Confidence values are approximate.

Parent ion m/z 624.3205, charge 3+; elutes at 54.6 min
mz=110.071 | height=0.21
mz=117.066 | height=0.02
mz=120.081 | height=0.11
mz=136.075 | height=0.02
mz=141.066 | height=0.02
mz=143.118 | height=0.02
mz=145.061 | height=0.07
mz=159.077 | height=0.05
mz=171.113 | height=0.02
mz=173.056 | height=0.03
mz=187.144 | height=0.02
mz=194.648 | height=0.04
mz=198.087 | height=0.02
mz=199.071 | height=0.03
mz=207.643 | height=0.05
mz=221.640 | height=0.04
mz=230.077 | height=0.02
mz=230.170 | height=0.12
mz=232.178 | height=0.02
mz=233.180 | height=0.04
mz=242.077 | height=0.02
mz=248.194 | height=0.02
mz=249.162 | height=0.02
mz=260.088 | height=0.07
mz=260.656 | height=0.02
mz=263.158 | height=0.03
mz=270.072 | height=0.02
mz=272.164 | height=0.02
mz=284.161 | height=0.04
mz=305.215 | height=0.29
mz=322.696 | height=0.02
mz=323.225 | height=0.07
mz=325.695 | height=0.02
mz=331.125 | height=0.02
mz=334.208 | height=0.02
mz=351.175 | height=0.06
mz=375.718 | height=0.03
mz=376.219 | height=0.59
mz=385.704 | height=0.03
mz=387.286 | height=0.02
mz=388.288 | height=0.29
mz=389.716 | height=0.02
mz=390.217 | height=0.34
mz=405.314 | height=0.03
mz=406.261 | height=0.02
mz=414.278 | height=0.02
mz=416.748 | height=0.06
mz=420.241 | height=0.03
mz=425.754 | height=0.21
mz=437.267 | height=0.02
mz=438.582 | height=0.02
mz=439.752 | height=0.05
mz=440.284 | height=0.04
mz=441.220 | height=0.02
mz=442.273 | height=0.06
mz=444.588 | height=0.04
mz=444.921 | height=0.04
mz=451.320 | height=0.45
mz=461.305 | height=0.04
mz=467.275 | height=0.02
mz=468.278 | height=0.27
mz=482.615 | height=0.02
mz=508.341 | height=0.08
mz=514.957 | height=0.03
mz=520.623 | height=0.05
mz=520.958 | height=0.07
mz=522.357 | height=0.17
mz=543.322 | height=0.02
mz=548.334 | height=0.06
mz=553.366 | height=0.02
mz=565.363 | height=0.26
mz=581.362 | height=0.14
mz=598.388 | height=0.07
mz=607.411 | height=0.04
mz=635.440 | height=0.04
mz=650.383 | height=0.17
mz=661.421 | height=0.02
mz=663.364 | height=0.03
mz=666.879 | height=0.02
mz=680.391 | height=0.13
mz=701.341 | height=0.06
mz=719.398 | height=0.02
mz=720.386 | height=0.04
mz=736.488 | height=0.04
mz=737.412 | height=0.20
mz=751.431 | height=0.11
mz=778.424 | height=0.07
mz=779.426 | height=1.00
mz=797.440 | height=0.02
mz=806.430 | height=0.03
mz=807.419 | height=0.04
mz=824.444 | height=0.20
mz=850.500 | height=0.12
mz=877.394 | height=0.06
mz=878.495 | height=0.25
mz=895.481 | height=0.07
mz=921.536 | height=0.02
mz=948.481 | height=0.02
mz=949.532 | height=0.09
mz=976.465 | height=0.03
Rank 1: [TMTpro]-YLS[Phospho]EVASGDNK[TMTpro] - almost certain
Share of listed intensity explained: 50%
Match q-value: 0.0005
From protein: 14-3-3 protein beta/alpha (YWHAB, P31946)
Observed mass: 1869.940 Da
Stretches of unproven order: S3-V5
Peak identities:
  117.066 int SG-CO
  136.075 imm. Y
  141.066 int AS-H2O
  143.118 int VA-CO
  145.061 int SG
  159.077 int AS
  171.113 int VA
  173.056 int GD
  230.077 int DN
  242.077 int SGD-H2O
  260.088 int SGD
  305.215 whole tag
  331.125 int ASGD
  440.284 a1
  451.320 y1
  468.278 b1
  548.334 y2-NH3
  553.366 a2
  565.363 y2
  581.362 b2
  650.383 b3-H3PO4
  663.364 y3-NH3
  680.391 y3
  719.398 y4-H2O
  720.386 y4-NH3
  737.412 y4
  779.426 b4-H3PO4
  806.430 y5-H2O
  807.419 y5-NH3
  824.444 y5
  878.495 b5-H3PO4
  895.481 y6
  948.481 a5
  949.532 b6-H3PO4
  976.465 b5

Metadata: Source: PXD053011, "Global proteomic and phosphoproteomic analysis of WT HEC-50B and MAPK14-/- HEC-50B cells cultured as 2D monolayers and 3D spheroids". Sample origin: Homo sapiens. Experimental condition: strain: HEC-50B; material: cells; time: 12 days culture; extract: phosphopeptides (Fe-NTA enrichment); mixed conditions: wild type and MAPK14 knockout, 2D monolayer and 3D spheroid; fraction: 2. Peptides were generated by digestion with trypsin. Precursors were fragmented using HCD; instrument: Orbitrap Exploris 480.